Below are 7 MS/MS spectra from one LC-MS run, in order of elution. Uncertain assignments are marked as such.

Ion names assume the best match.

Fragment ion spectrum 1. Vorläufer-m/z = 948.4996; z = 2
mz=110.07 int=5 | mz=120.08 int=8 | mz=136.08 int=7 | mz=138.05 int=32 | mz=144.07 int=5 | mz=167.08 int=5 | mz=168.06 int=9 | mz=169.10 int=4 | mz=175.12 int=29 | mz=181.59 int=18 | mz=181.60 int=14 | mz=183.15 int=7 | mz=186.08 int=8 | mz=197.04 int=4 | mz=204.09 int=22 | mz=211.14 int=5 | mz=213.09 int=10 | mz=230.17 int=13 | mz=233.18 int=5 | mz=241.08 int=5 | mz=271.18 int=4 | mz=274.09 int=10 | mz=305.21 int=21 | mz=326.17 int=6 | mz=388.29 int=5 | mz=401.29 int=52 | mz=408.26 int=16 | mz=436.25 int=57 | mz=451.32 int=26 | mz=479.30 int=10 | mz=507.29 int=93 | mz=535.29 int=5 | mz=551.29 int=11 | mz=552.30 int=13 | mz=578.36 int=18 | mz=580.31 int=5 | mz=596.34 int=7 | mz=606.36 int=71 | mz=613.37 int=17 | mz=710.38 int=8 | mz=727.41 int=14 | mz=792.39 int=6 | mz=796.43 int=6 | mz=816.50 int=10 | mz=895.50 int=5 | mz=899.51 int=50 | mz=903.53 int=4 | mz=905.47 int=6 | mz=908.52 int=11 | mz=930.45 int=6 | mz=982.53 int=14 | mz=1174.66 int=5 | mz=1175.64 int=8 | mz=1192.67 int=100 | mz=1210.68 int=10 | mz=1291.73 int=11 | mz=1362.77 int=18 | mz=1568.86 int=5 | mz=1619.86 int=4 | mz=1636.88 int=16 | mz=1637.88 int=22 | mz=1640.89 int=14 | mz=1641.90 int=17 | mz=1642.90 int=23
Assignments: 175.12: y1; 183.15: internal PI-CO; 211.14: internal PI; 213.09: internal PD; 271.18: y2-NH3; 305.21: tag ion; 326.17: internal PDL; 401.29: y3; 408.26: a1; 436.25: b1; 479.30: a2; 507.29: b2; 578.36: a3; 596.34: y5-NH3; 606.36: b3; 613.37: y5; 710.38: y6-NH3; 727.41: y6; 796.43: y7-H3PO4; 816.50: b5; 895.50: y8-H3PO4; 899.51: precursor-H3PO4^2+; 903.53: b6; 982.53: y9-H3PO4; 1192.67: y11-H3PO4; 1291.73: y12-H3PO4; 1362.77: y13-H3PO4
Matches:
  (+304.21)-MAVPISVS(+79.97)NPDLLR - near certain, 99%

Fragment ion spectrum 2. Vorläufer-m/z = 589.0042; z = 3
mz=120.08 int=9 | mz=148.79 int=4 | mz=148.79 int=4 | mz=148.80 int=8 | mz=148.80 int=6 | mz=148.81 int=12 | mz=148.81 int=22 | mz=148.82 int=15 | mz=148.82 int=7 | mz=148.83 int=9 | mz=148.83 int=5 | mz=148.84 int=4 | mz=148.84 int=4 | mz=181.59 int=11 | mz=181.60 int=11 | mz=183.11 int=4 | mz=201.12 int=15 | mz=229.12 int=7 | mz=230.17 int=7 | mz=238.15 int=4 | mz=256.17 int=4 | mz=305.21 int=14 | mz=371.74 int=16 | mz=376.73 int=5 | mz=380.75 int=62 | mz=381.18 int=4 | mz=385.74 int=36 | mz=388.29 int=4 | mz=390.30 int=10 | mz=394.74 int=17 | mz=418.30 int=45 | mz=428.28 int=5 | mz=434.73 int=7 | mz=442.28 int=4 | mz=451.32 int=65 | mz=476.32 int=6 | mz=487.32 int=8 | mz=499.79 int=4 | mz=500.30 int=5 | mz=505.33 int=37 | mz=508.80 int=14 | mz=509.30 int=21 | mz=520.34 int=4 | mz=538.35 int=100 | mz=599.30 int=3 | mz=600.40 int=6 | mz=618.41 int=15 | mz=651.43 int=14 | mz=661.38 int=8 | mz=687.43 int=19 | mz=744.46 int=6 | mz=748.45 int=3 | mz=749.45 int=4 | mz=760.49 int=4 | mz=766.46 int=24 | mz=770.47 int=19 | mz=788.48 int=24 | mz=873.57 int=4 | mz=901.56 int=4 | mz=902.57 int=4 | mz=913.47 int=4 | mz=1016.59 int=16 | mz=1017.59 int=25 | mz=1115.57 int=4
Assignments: 183.11: internal SL-H2O; 201.12: internal SL; 229.12: internal LD; 305.21: tag ion; 390.30: a1; 418.30: b1; 451.32: y1; 487.32: b2-H2O; 505.33: b2; 520.34: y2-H2O; 538.35: y2; 600.40: b3-H2O; 618.41: b3; 651.43: y3; 687.43: b4-H3PO4; 748.45: y4-H2O; 766.46: y4; 788.48: b5-H3PO4; 901.56: b6-H3PO4; 1016.59: b7-H3PO4
Matches:
  (+304.21)-ISLS(+79.97)TLDLSK(+304.21) - likely, 80%
  (+304.21)-ISLST(+79.97)LDLSK(+304.21) - long shot, 15%

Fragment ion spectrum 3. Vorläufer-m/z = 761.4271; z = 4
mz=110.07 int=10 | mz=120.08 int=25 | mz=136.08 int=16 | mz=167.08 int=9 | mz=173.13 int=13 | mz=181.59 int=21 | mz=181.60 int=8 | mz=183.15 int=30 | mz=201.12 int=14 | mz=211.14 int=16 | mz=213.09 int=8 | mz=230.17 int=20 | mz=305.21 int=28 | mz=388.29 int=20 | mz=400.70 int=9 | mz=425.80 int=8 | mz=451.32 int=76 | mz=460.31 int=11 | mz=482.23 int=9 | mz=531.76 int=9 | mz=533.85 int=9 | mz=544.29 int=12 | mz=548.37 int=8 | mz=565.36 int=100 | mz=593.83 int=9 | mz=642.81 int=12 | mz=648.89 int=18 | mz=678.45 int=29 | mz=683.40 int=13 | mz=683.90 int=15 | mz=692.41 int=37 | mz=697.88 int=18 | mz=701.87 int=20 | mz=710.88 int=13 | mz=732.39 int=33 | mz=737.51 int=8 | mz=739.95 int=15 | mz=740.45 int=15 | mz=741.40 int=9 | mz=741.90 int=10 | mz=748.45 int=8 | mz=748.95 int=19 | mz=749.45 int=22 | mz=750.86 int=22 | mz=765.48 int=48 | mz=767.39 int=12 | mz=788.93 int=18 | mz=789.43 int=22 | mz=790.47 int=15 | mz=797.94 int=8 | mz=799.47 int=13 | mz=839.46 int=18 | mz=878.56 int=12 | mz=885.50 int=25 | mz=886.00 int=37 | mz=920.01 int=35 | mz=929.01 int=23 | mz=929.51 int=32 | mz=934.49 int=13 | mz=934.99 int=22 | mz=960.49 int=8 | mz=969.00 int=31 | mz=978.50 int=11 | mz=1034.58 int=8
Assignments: 120.08: imm(F); 173.13: internal SL-CO; 183.15: internal PL-CO; 201.12: internal SL; 211.14: internal PL; 305.21: tag ion; 425.80: b2^2+; 451.32: y1; 460.31: b3-H3PO4^2+; 533.85: b4-H3PO4^2+; 565.36: y2; 648.89: b6-H3PO4^2+; 678.45: y3; 692.41: b7-H3PO4^2+; 697.88: b6^2+; 732.39: b7-H2O^2+; 737.51: b1; 741.40: b7^2+; 741.90: b7^2+ isotope; 748.45: y4-NH3; 748.95: b8-H3PO4^2+; 749.45: b8-H3PO4^2+ isotope; 765.48: y4; 788.93: b8-H2O^2+; 789.43: b8-H2O^2+ isotope; 797.94: b8^2+; 799.47: b9-H3PO4^2+; 839.46: b9-H2O^2+; 878.56: y5; 885.50: b11-H3PO4^2+; 886.00: b11-H3PO4^2+ isotope; 929.01: b12-H3PO4^2+; 929.51: b12-H3PO4^2+ isotope; 934.49: b11^2+; 934.99: b11^2+ isotope; 969.00: b12-H2O^2+
Matches:
  (+304.21)-K(+304.21)LS(+79.97)FTESLTGDSPLLSLNK(+304.21) - near certain, 99%

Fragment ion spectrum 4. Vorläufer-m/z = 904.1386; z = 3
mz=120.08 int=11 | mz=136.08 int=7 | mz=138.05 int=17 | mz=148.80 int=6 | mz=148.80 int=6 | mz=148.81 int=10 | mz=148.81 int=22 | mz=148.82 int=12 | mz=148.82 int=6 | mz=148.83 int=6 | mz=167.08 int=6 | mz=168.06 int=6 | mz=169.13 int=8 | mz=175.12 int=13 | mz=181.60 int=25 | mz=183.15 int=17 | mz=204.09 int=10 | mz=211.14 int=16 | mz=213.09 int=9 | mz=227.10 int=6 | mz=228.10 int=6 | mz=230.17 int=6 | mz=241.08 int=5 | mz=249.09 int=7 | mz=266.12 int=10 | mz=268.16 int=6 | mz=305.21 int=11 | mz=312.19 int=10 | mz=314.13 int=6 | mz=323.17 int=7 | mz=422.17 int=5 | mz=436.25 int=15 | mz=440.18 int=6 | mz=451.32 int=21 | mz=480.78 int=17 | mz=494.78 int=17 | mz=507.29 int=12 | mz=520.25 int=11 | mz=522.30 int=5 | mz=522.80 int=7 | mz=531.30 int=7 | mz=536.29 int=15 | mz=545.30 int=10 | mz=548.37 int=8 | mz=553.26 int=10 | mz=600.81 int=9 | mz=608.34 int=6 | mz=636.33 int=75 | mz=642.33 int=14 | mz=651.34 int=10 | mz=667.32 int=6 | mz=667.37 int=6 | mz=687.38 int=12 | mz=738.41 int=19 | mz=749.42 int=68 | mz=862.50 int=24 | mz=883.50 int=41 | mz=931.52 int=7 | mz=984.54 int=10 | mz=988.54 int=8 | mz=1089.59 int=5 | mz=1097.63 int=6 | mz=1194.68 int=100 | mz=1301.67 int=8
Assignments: 175.12: y1; 183.15: internal PL-CO; 211.14: internal PL; 268.16: internal PVA; 305.21: tag ion; 312.19: internal PLT; 436.25: b1; 507.29: b2; 608.34: a3; 636.33: b3; 687.38: y6; 749.42: b4; 862.50: b5; 883.50: y8; 931.52: b6-H3PO4; 984.54: y9; 988.54: b7-H3PO4; 1089.59: b8-H3PO4; 1097.63: y10; 1194.68: y11
Matches:
  (+304.21)-MAEILS(+79.97)GTETVPLTPVAQEALR - very likely, 95%

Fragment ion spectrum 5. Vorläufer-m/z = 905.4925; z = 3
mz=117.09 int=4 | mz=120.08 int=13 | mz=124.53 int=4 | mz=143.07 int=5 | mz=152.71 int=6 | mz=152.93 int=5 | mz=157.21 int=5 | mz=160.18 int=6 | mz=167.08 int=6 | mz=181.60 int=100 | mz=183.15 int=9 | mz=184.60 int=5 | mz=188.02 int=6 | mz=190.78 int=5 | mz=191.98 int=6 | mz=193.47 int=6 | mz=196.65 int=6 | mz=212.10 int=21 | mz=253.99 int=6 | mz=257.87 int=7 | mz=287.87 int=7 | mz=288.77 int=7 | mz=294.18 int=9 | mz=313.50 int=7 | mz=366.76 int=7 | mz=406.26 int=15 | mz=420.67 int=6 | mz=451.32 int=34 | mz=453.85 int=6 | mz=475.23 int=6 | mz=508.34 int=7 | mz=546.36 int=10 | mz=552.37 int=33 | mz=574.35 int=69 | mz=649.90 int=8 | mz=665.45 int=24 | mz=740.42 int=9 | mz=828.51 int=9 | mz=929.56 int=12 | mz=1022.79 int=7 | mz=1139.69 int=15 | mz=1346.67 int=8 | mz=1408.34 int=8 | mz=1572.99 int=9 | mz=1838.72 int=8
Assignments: 212.10: internal PN; 406.26: b1; 451.32: y1; 546.36: a3; 552.37: y2; 574.35: b3; 665.45: y3; 740.42: b5-H3PO4; 828.51: y4; 929.56: y5; 1139.69: y7; 1346.67: b10-H2O
Matches:
  (+304.21)-TPAPS(+79.97)PQTSLPNPITYLTK(+304.21) - very likely, 90%

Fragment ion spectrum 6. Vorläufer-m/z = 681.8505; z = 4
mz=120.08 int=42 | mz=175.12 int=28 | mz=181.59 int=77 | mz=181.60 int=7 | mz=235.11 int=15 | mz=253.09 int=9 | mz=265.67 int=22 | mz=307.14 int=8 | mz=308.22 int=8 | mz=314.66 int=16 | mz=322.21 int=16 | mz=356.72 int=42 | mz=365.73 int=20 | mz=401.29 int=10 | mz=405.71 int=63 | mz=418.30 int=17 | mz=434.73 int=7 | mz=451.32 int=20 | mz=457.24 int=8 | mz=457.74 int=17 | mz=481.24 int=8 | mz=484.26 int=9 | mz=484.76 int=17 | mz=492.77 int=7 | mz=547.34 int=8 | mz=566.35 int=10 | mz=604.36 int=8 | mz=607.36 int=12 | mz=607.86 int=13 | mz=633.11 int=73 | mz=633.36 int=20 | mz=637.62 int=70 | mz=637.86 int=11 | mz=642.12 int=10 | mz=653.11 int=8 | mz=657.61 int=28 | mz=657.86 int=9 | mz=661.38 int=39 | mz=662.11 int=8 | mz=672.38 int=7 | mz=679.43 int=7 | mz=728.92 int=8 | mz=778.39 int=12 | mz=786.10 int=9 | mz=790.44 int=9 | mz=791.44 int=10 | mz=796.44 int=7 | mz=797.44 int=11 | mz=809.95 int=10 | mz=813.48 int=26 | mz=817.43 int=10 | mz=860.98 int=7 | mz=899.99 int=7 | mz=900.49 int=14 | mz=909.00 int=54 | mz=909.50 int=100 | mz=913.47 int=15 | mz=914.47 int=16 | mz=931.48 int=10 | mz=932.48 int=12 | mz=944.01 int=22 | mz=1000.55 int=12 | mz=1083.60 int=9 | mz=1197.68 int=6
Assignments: 175.12: y1; 314.66: b2^2+; 322.21: b3-H3PO4^2+; 401.29: y3; 405.71: b4-H3PO4^2+; 607.36: y10^2+; 607.86: y10^2+ isotope; 809.95: y13^2+; 813.48: y7; 899.99: y15-H2O^2+; 900.49: y15-NH3^2+; 909.00: y15^2+; 909.50: y15^2+ isotope; 1083.60: y9-NH3
Matches:
  (+304.21)-RS(+79.97)LS(+79.97)PTYIELMRPVSELIR - near certain, 98%

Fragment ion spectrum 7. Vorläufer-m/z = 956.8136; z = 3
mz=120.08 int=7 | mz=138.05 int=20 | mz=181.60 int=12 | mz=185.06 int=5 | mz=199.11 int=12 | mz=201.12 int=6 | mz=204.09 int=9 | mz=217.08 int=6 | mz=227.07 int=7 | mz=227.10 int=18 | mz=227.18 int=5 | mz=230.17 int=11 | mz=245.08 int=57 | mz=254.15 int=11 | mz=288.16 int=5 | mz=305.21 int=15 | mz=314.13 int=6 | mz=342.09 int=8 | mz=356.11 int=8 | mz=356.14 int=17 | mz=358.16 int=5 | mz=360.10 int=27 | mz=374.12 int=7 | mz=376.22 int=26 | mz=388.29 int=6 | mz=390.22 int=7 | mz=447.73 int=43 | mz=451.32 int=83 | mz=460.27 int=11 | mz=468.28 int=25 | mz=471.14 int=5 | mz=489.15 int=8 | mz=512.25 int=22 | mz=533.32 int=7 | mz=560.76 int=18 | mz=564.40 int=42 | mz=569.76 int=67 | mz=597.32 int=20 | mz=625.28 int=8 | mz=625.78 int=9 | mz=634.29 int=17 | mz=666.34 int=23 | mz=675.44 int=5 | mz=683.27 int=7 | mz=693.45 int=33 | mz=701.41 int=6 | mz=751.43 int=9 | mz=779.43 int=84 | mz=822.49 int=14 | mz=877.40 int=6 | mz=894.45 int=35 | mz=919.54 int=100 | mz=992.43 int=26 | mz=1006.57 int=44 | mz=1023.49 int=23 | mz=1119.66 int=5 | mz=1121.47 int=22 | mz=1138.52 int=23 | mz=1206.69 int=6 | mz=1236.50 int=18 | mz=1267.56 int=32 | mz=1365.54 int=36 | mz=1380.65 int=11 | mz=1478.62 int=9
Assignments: 199.11: internal PE-CO; 201.12: internal SL; 217.08: internal DE-CO; 227.07: internal DE-H2O; 227.10: internal PE; 227.18: internal LL; 245.08: internal DE; 288.16: internal SLS; 305.21: tag ion; 314.13: internal SPE; 342.09: internal DED-H2O; 356.11: internal EDE-H2O; 356.14: internal PEE; 358.16: internal IDE; 360.10: internal DED; 374.12: internal EDE; 451.32: y1; 460.27: y5^2+; 468.28: b1; 489.15: internal DEDE; 564.40: y2; 597.32: b2; 666.34: b3-H3PO4; 675.44: y3-H2O; 693.45: y3; 779.43: b4-H3PO4; 822.49: y4; 877.40: b4; 894.45: b5-H3PO4; 919.54: y5; 992.43: b5; 1006.57: y6; 1023.49: b6-H3PO4; 1119.66: y7; 1121.47: b6; 1138.52: b7-H3PO4; 1206.69: y8; 1236.50: b7; 1267.56: b8-H3PO4; 1365.54: b8; 1380.65: b9-H3PO4; 1478.62: b9
Matches:
  (+304.21)-YES(+79.97)IDEDELLASLSPEELK(+304.21) - near certain, 99%

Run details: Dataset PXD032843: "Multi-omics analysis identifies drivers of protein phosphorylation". Sampled organism(s): Mus musculus. Urea lysis, reduction/alkylation, Lys-C/trypsin digestion, TMT16plex (heart, kidney) or TMT11plex (liver) labelling with pooled reference channel, Fe-NTA phosphopeptide enrichment; nanoLC on Orbitrap Eclipse/Lumos, SPS-MS3, FAIMS. Conditions of this sample: strain: Collaborative Cross strains (mixed in multiplex); material: heart; treatment: fasted 6 hours; extract: Fe-NTA phosphopeptide enrichment; multiplexed samples: male and female mice of 58 Collaborative Cross strains plus pooled reference. The proteins had been digested by trypsin. Fragmentation type: HCD.